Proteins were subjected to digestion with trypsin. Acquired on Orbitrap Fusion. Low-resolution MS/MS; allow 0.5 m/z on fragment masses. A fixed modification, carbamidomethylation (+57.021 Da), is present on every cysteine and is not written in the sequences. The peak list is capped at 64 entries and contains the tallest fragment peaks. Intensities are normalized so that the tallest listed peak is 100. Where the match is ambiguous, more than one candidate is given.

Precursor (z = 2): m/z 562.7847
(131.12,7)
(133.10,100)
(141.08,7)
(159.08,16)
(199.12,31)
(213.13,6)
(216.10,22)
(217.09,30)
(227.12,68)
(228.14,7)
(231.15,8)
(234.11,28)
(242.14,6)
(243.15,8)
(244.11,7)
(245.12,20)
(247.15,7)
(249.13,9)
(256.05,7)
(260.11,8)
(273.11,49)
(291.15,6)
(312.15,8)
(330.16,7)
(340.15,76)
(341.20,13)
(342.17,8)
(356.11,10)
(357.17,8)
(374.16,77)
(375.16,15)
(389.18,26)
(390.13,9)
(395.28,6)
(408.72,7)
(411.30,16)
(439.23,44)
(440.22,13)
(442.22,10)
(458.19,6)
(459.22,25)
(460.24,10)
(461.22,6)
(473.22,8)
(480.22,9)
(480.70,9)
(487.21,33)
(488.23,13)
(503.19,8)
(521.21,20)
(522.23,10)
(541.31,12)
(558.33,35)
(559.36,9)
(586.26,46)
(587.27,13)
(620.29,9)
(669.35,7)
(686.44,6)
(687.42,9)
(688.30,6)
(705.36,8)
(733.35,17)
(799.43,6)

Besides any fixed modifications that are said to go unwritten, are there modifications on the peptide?
The answer is no.

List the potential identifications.
FPEIVFTGTN, probability 99%

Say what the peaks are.
133.10 [y1], 374.16 [b3], 227.12 [b2-H2O], 273.11 [y3-H2O], 586.26 [b5], 487.21 [b4], 217.09 [a2], 234.11 [y2], 459.22 [a4], 216.10 [y2-H2O], 245.12 [b2], 521.21 [y5-H2O], 733.35 [b6], 488.23 [b4 M+1], 587.27 [b5 M+1], 356.11 [b3-H2O], 620.29 [y6-H2O], 705.36 [a6], 291.15 [y3]

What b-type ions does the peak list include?
b2, b3, b4, b5 and b6.

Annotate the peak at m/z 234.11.
The peak at m/z 234.11 is y2: the last 2 residues (TN), charge 1+.

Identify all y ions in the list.
y1, y2 and y3.

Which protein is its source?
Probable small ribosomal subunit protein cS23 (Tery_3451, Q10YY1), residues 90 to 99.